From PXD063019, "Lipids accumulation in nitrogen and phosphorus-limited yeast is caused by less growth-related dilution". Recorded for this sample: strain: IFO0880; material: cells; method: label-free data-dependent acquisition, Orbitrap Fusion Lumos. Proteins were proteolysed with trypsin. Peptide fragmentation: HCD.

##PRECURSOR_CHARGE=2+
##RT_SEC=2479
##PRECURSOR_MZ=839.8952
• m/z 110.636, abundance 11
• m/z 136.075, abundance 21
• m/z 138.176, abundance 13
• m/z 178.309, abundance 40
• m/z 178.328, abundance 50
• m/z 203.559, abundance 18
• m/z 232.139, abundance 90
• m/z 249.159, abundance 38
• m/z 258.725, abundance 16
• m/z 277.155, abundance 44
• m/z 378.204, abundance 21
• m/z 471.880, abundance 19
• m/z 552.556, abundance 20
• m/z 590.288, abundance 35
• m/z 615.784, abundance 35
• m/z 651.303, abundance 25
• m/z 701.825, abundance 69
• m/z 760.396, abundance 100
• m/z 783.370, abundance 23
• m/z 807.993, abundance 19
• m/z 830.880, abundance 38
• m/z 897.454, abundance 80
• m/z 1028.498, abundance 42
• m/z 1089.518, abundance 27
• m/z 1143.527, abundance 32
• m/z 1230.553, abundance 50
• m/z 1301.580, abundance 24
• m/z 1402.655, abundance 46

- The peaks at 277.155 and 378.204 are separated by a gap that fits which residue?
  For a gap of 101.049, the match is threonine (T), with residue mass 101.048.

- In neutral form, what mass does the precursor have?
  1677.776 Da [(m/z − 1.00728) × 2].

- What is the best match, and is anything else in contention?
  1. LYTASDMHGIAATDGR: 0.99

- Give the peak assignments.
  [(136.075, "imm(Y)"), (232.139, "y2"), (249.159, "a2"), (277.155, "b2"), (378.204, "b3"), (590.288, "y6"), (615.784, "y12++"), (651.303, "b6"), (701.825, "y14++"), (760.396, "y8"), (830.880, "precursor-H2O++"), (897.454, "y9"), (1028.498, "y10"), (1089.518, "b10"), (1143.527, "y11"), (1230.553, "y12"), (1301.580, "y13"), (1402.655, "y14")]